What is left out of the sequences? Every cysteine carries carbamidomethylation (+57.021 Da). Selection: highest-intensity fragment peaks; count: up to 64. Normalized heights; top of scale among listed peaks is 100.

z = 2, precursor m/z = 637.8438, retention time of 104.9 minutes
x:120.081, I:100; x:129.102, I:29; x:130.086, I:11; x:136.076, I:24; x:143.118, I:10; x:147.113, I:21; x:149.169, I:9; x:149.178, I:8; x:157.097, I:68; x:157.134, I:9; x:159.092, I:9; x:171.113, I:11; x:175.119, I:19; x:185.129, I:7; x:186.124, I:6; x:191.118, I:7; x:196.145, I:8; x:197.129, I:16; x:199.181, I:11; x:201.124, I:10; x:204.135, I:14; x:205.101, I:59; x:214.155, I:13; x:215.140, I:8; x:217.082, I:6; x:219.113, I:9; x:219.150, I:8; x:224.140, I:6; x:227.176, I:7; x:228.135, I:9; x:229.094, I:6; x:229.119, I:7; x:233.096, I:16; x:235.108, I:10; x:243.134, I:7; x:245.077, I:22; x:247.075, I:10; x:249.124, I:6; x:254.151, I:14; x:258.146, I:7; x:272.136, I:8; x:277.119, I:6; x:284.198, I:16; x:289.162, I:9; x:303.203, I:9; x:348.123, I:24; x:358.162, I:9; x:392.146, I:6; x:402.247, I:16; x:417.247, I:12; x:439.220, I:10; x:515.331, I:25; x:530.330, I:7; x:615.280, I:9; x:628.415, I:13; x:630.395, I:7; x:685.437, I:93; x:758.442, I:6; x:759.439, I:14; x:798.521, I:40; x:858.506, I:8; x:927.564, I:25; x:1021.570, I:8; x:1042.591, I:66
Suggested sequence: TMDELGLLLNR
Match probability: 0.99
Precursor error: +2.4 ppm
Share of listed intensity explained: 40%
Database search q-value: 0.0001
Protein's organism: Fusobacterium nucleatum
Stretches of unproven order: T1-M2
Marked peaks: y1 175.119, y2 289.162, y3 402.247, y4 515.331, y5 628.415, y6 685.437, y7 798.521, y8 927.564, y9 1042.591, b2 233.096, b3 348.123, y2-NH3 272.136, a2 205.101, internal LGL 284.198, internal DEL 358.162
Further peaks fit a co-eluting peptide: QLFEDILNVGK [z=2] - y1 147.113, y2 204.135, y3 303.203, y4 417.247, y5 530.330, y7 758.442

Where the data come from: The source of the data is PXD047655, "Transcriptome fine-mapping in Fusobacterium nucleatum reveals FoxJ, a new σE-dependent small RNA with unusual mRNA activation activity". Organism(s): Fusobacterium nucleatum subsp. nucleatum ATCC 23726. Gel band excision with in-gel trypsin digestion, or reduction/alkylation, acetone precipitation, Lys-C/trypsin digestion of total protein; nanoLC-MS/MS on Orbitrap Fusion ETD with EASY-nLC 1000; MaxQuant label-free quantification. Experimental condition: strain: ATCC 23726; material: cells; genome: NZ_CP028109.1. Digestion of the proteins employed trypsin. The instrument was Orbitrap Fusion, and the fragmentation method was HCD.